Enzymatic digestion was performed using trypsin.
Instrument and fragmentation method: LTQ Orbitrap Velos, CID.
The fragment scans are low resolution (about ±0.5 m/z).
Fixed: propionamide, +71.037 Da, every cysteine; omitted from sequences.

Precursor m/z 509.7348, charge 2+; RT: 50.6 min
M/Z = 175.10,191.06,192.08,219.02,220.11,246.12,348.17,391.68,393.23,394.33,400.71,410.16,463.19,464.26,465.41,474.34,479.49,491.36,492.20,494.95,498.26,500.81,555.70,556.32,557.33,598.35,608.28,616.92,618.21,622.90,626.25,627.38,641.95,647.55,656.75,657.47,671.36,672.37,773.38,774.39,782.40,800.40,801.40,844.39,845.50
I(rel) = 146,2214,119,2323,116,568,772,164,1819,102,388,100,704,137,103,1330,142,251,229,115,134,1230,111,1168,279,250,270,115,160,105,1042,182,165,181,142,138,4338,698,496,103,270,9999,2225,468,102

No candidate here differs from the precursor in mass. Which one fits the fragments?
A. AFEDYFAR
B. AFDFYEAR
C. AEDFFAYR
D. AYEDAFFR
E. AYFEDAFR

Best fit: A
b and y ions matched in the spectrum: 14 for A, 8 for B, 6 for C, 4 for D and 5 for E.

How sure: confident
Explained peaks: y6+ (800.40); y5+ (671.36); b2+ (219.02); y6+ 13C (801.40); a2+ (191.06); y3+ (393.23); y7++ (474.34); parent-H2O++ (500.81); y4+ (556.32); b5+ (626.25); b3+ (348.17); b4+ (463.19); y5+ 13C (672.37); y2+ (246.12); b6+ (773.38); b7+ (844.39); y6++ (400.71); y4+ 13C (557.33); y6-H2O+ (782.40); b5-H2O+ (608.28); a5+ (598.35); b5+ 13C (627.38); b4+ 13C (464.26); b6+ 13C (774.39); y3+ 13C (394.33); b7+ 13C (845.50)